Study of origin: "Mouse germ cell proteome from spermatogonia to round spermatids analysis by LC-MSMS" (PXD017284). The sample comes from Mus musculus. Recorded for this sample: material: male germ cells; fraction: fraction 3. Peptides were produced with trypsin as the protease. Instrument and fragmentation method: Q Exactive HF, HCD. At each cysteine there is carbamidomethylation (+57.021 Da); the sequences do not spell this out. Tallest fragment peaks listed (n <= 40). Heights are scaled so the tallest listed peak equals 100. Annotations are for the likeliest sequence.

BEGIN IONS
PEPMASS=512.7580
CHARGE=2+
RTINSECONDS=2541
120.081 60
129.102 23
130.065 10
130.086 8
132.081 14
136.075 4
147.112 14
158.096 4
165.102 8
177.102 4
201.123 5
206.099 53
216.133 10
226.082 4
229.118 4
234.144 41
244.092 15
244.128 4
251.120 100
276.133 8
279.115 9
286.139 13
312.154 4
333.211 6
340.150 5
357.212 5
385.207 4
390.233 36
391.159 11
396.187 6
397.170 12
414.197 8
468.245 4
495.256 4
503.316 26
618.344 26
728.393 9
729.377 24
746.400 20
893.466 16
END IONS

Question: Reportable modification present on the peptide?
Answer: None to report.

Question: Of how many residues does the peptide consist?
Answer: Length: 9 residues.

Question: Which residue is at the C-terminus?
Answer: K = lysine.

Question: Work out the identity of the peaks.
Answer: y(1) 147.112 | y(2) 234.144 | y(3) 333.211 | y(4) 390.233 | y(5) 503.316 | y(6) 618.344 | y(7) 746.400 | y(8) 893.466 | b(2) 279.115 | y(1)-H2O 129.102 | y(1)-NH3 130.086 | y(2)-H2O 216.133 | y(7)-H2O 728.393 | y(7)-NH3 729.377 | a(2) 251.120 | DI-CO internal 201.123 | DI internal 229.118 | QD internal 244.092 | GVS internal 244.128 | FQ internal 276.133 | DIG internal 286.139 | IGVS internal 357.212 | DIGV internal 385.207 | FQD internal 391.159 | QDIG internal 414.197 | imm(F) 120.081

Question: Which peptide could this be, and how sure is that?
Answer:
- MFQDIGVSK (0.99)